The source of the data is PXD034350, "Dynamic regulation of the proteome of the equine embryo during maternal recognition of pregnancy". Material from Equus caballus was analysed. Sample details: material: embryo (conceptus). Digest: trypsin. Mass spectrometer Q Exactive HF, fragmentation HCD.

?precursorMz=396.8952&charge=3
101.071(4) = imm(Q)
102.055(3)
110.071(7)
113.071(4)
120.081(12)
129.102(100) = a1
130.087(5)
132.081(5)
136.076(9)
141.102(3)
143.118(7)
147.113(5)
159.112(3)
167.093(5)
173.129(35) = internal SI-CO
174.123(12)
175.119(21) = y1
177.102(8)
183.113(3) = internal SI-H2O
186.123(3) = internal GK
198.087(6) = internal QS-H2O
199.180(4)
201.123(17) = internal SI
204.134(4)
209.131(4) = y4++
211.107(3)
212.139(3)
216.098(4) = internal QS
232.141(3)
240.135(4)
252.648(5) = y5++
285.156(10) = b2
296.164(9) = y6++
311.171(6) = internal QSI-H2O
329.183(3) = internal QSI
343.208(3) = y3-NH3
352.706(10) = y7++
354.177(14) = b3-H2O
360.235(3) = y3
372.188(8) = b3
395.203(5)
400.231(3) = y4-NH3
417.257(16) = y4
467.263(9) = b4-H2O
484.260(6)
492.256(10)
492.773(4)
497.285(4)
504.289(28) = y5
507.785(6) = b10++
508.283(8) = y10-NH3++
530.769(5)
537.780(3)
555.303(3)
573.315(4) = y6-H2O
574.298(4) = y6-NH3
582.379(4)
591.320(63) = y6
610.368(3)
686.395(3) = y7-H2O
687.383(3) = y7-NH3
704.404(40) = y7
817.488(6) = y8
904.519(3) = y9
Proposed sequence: [+57.0215]-VQSILSSGGKR
Certainty: moderate, 75%
Measured neutral mass: 1187.664 Da